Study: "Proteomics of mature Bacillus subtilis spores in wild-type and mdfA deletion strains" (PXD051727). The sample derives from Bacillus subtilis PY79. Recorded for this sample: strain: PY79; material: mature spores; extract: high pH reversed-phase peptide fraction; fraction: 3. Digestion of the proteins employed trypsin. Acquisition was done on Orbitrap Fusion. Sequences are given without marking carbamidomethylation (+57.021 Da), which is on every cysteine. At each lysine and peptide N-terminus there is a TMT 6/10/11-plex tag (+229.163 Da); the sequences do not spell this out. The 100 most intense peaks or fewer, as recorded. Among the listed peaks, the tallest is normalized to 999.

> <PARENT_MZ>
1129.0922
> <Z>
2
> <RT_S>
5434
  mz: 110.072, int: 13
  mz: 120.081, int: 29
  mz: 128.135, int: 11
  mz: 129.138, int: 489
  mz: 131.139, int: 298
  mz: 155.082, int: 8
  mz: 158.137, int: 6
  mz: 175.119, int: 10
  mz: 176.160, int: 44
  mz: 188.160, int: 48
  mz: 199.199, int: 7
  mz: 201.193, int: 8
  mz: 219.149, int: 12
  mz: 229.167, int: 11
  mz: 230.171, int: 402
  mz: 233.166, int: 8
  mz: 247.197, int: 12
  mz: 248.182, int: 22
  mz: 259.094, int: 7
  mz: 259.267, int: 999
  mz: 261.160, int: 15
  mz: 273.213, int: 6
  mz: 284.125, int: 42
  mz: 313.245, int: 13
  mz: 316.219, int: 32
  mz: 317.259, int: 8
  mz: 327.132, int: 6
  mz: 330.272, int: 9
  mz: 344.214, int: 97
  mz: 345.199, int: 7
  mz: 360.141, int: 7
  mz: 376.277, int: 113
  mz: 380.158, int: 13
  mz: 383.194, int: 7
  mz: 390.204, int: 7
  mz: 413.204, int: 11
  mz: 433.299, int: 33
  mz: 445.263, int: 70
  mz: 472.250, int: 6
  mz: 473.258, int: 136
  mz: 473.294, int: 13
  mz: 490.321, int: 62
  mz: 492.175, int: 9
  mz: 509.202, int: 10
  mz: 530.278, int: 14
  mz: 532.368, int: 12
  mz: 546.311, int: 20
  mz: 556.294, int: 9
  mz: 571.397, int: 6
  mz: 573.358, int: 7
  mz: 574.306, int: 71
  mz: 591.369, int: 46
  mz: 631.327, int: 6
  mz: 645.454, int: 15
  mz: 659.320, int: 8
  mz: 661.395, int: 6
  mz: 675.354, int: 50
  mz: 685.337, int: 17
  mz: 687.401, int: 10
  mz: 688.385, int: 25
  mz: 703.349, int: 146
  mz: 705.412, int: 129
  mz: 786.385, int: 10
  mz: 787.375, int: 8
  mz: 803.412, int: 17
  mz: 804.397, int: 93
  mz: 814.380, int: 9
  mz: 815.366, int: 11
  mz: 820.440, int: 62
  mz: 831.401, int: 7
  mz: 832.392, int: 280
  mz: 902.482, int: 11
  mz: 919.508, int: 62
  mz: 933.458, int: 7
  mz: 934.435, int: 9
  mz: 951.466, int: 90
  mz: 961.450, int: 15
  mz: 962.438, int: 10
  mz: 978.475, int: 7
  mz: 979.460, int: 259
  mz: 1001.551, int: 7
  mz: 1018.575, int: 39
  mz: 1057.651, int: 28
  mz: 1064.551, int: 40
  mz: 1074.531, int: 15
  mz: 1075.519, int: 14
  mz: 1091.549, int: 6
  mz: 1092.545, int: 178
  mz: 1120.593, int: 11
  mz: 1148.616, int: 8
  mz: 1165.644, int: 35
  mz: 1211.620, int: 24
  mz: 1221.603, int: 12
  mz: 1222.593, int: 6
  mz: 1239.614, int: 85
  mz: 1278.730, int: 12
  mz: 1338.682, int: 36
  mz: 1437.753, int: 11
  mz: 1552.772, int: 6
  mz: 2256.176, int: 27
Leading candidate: NETEEFLFVVDNTNK
Conf.: confident
PTMs: only the fixed ones
Chemical formula: C95[13C]8H159N21[15N]2O33
Theoretical neutral mass: 2256.1680 Da
Cleavages seen: 14 of 14
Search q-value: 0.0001
From protein: Uncharacterized protein YozC (yozC, O31848)
Protein's organism: Bacillus subtilis
Observed mass: 2256.170 Da
Order not fixed by the main ion series: none
Annotated peaks: 120.081 is Imm-F | 128.135 is reporter ion | 129.138 is reporter ion | 131.139 is reporter ion | 230.171 is intact tag | 233.166 is int. FL-CO | 259.094 is int. EE | 261.160 is int. FL | 316.219 is a1 | 344.214 is b1 | 360.141 is int. ETE | 376.277 is y1 | 390.204 is int. EFL | 445.263 is a2 | 473.258 is b2 | 473.294 is y2-NH3 | 490.321 is y2 | 546.311 is a3 | 556.294 is b3-H2O | 573.358 is y3-H2O | 574.306 is b3 | 591.369 is y3 | 675.354 is a4 | 685.337 is b4-H2O | 687.401 is y4-H2O | 688.385 is y4-NH3 | 703.349 is b4 | 705.412 is y4 | 803.412 is y5-NH3 | 804.397 is a5 | 814.380 is b5-H2O | 815.366 is b5-NH3 | 820.440 is y5 | 832.392 is b5 | 902.482 is y6-NH3 | 919.508 is y6 | 951.466 is a6 | 961.450 is b6-H2O | 962.438 is b6-NH3 | 979.460 is b6 | 1001.551 is y7-NH3 | 1018.575 is y7 | 1064.551 is a7 | 1074.531 is b7-H2O | 1075.519 is b7-NH3 | 1092.545 is b7 | 1148.616 is y8-NH3 | 1165.644 is y8 | 1211.620 is a8 | 1221.603 is b8-H2O | 1239.614 is b8 | 1278.730 is y9 | 1338.682 is b9 | 1437.753 is b10 | 1552.772 is b11